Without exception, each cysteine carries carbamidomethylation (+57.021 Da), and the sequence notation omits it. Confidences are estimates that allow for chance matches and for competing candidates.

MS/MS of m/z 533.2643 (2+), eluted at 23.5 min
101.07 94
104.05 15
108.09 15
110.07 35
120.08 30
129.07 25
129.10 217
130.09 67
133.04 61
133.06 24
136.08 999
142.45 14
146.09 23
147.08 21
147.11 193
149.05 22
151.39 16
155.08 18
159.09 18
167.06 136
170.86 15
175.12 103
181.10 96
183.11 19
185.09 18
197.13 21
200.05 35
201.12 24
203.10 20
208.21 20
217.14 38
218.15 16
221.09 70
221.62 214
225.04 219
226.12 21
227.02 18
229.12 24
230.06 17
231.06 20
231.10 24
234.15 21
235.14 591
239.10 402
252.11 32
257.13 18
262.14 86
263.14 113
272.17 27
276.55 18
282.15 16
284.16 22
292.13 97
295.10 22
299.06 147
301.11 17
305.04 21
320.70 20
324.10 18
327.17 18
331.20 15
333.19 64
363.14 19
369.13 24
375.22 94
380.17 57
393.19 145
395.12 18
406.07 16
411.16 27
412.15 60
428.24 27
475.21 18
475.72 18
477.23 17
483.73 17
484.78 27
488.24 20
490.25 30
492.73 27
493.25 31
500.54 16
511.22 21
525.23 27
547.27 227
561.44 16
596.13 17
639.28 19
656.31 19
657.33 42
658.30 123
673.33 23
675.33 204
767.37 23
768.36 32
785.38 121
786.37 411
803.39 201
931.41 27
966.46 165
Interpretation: VYQQGDLDK
Confidence: 99%
Mods: none | Elemental formula: C46H72N12O17 | Mass error: +0.2 ppm | Taxon: Homo sapiens | Neutral mass: 1064.514 Da
Ion assignments:
- imm Y, 136.08
- a2, 235.14
- y5, 547.27
- y1-H2O, 129.10
- y6, 675.33
- y7, 803.39
- y1, 147.11
- y8, 966.46
- y7-H2O++, 393.19
- y6-NH3, 658.30
- y7-H2O, 785.38
- b2, 263.14
- internal YQ, 292.13
- imm Q, 101.07
- y3, 375.22
- y2, 262.14
- y1-NH3, 130.09
- y6-H2O, 657.33
- y4, 490.25
- internal DL, 229.12
- internal DL-CO, 201.12
- internal QQ, 257.13
- y8-NH3++, 475.21
- internal QGD, 301.11
- y8++, 483.73

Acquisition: The analysed material came from Homo sapiens. Sample details: material: bladder tissue; method: LC-MS/MS, Q Exactive HF. Frag. method: HCD.